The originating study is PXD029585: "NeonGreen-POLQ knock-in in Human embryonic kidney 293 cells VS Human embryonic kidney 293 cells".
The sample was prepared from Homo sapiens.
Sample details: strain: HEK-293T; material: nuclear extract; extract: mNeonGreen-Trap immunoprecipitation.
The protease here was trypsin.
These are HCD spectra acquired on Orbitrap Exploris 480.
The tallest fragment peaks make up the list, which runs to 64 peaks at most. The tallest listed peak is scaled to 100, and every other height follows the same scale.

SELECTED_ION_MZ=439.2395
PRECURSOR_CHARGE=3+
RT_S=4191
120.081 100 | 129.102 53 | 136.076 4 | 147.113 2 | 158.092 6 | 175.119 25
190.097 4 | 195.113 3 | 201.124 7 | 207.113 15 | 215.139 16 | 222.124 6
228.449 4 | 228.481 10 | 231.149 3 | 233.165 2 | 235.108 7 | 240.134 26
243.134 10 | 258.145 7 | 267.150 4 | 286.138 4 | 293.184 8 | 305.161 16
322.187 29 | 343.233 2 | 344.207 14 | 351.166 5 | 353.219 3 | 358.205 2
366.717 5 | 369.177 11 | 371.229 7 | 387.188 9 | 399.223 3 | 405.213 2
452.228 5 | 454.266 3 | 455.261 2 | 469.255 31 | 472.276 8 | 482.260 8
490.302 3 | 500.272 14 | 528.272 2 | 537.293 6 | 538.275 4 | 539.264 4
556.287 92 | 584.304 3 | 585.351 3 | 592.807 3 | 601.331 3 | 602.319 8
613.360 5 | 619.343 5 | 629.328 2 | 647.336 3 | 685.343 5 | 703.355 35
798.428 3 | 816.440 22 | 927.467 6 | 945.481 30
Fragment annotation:
175.119: y1 +R
322.187: y2 +F
469.255: y3 +F
556.287: y4 +S
703.355: y5 +F
816.440: y6 +L
945.481: y7 +E
537.293: y8++ +K
243.134: b2 +IE
371.229: b3 +K
500.272: b4 +E
613.360: b5 +L
158.092: y1-NH3
305.161: y2-NH3
452.228: y3-NH3
538.275: y4-H2O
539.264: y4-NH3
685.343: y5-H2O
798.428: y6-H2O
927.467: y7-H2O
592.807: y9-H2O++
353.219: b3-H2O
482.260: b4-H2O
215.139: a2
343.233: a3
472.276: a4
207.113: int(FS-CO)
235.108: int(FS)
240.134: int(EK-H2O)
258.145: int(EK)
369.177: int(EKE-H2O)
387.188: int(EKE)
120.081: imm(F)
Top hit: IEKELFSFFR
Estimated probability: 99%
Formula: C64H94N14O16
Error: -0.4 ppm
Bonds covered: 8 of 9
Neutral mass: 1314.697 Da
Order taken from the database: I1-E2